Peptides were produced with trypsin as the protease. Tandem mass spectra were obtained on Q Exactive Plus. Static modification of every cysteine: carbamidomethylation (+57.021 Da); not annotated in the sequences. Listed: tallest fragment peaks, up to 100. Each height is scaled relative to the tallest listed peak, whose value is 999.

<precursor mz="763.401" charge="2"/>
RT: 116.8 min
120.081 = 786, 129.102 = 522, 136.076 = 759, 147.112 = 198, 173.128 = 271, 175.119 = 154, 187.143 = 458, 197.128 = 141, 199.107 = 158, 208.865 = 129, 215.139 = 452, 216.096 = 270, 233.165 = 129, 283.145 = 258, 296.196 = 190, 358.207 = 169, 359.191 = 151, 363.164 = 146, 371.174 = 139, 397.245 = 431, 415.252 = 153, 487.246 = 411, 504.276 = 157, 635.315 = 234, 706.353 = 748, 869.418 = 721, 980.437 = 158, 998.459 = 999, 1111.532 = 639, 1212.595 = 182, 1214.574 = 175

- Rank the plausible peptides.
  - LSLTLEYAMQQTK (near certain, 99%)

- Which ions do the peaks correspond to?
    998.459 y8
  136.076 imm Y
  706.353 y6
  869.418 y7
  1111.532 y9
  129.102 y1-H2O
  187.143 int. LT-CO
  215.139 int. LT
  397.245 b4-H2O
  487.246 y4-NH3
  173.128 a2
  635.315 y5
  147.112 y1
  296.196 b3-H2O
  1212.595 y10
  358.207 y3-H2O
  504.276 y4
  415.252 b4
  359.191 y3-NH3
  197.128 int. LT-H2O

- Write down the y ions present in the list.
  y1, y4, y5, y6, y7, y8, y9 and y10.